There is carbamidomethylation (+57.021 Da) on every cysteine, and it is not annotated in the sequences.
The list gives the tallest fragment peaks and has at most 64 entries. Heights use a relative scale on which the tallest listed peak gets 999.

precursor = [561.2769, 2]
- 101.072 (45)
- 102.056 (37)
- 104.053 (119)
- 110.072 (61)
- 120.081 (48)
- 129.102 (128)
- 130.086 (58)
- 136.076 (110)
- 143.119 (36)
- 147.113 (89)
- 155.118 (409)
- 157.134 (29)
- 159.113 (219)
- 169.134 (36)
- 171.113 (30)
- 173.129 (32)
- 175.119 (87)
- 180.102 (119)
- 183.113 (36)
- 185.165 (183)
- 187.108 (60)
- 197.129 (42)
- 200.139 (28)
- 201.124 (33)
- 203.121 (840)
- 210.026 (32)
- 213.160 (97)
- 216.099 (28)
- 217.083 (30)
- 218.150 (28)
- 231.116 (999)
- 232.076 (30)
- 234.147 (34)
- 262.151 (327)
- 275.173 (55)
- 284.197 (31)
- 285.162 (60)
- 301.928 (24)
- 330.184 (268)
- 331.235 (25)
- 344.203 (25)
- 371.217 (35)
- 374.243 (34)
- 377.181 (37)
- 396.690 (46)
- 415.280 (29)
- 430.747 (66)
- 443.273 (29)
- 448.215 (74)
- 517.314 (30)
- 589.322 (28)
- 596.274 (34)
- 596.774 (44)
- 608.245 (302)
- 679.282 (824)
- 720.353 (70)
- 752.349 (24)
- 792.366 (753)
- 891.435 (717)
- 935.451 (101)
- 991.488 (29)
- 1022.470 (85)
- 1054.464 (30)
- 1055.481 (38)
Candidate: VMVIACADSR
Conf.: 99%
PTMs: only the fixed ones
Chemical formula: C45H80N14O15S2
Share of listed intensity explained: 69%
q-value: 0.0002
From protein: carbonic anhydrase (AXG93_1865s1160, A0A176WG83)
Protein positions: 179-188
Protein's organism: Marchantia polymorpha
Interpreted peaks: M immonium = 104.053 | y1 = 175.119 | internal VI-CO = 185.165 | a2 = 203.121 | internal VI = 213.160 | b2 = 231.116 | internal AC = 232.076 | y2 = 262.151 | internal VIA = 284.197 | b3 = 330.184 | internal MVI = 344.203 | y3 = 377.181 | y7++ = 396.690 | b4 = 443.273 | y4 = 448.215 | y5 = 608.245 | y6 = 679.282 | y7 = 792.366 | y8 = 891.435 | y9 = 1022.470

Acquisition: This sample is of Marchantia polymorpha origin. Experimental condition: run type: fraction series; material: thallus with rhizoids; pooled conditions: Tak-1, Tak-2, Mpfer-1, Mpmri-1; extract: strong cation exchange fractionation; fraction: SCX fraction 6. Proteins were proteolysed with trypsin. Mass spectrometer Q Exactive Plus, fragmentation HCD.